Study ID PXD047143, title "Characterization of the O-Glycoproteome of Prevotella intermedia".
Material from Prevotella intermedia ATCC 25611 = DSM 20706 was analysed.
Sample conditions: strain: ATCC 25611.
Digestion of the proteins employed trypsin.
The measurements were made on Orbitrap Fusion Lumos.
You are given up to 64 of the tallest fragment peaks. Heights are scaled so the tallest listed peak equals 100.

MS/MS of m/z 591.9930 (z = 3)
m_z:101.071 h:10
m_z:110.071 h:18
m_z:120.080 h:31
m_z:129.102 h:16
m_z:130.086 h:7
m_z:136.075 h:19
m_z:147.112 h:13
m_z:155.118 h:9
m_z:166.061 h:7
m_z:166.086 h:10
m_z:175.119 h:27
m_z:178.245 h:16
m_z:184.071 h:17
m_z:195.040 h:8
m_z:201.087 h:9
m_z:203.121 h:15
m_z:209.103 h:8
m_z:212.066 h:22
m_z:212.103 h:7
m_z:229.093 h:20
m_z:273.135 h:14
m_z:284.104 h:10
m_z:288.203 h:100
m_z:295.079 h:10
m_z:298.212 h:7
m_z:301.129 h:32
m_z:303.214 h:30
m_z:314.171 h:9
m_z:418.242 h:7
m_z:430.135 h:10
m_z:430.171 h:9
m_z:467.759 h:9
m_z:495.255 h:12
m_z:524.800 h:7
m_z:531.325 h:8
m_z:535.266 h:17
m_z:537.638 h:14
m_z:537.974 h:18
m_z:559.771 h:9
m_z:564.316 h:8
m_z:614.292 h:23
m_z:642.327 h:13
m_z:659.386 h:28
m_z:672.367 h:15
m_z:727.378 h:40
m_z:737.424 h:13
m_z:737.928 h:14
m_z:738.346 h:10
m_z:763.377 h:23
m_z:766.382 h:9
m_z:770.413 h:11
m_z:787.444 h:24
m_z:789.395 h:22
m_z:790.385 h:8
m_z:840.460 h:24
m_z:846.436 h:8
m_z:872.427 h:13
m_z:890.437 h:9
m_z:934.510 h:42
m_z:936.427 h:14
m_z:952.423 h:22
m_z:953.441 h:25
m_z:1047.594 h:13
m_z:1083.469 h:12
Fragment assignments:
ion	m/z
imm(Q)	101.071
imm(H)	110.071
imm(F)	120.080
imm(Y)	136.075
y1	175.119
a2	273.135
internal-ALL	298.212
b2	301.129
y2	303.214
internal-EAL	314.171
y3	418.242
b3	430.171
y7 2+	467.759
y4	531.325
y13 3+	537.638
y13 3+ M+1	537.974
b5	614.292
y5	659.386
b6	727.378
y12 2+	737.424
y12 2+ M+1	737.928
y6-NH3	770.413
y6	787.444
b7	840.460
y7	934.510
y8	1047.594
Candidate: YHEALLIFQQLDKR
Confidence in the match: 99%
Mods: none; Chemical formula: C82H128N22O22; Calculated monoisotopic mass: 1772.9574 Da; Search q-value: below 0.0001; Precursor neutral mass: 1772.957 Da
Probable second peptide in the scan: VM[Oxidation]M[Oxidation]FFGQYK, 2+, precursor 591.77. Ions: y1 147.112, y4 495.255, y5 642.327, y6 789.395, y7 936.427, y8 1083.469